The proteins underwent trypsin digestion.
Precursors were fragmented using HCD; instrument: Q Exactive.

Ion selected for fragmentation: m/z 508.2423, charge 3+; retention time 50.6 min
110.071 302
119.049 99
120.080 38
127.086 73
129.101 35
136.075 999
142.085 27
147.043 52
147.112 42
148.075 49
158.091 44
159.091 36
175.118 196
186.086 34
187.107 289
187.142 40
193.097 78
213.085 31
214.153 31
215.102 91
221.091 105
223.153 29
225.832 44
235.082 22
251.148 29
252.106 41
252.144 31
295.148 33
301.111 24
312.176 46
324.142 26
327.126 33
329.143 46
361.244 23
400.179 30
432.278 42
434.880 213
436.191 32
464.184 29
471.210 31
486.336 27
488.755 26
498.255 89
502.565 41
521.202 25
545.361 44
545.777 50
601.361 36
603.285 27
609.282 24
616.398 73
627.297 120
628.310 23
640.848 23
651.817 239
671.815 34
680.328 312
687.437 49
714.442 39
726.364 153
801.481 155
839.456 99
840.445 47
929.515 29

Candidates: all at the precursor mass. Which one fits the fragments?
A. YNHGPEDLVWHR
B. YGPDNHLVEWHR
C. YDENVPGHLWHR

Option B.

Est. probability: 0.99
Matched peaks: imm(H) = 110.07, imm(Y) = 136.08, y1-NH3 = 158.09, imm(W) = 159.09, y1 = 175.12, a2 = 193.10, int. PD = 213.09, b2 = 221.09, int. HL-CO = 223.15, int. HL = 251.15, int. NH = 252.11, y2-NH3 = 295.15, y2 = 312.18, int. WH = 324.14, int. PDN = 327.13, y10³⁺ = 434.88, int. PDNH = 464.18, y7²⁺ = 488.76, y3 = 498.26, prec-NH3³⁺ = 502.57, y8²⁺ = 545.78, y9²⁺ = 603.29, y4-H2O = 609.28, y4 = 627.30, y10²⁺ = 651.82, y11-NH3²⁺ = 671.82, y11²⁺ = 680.33, y5 = 726.36, y6 = 839.46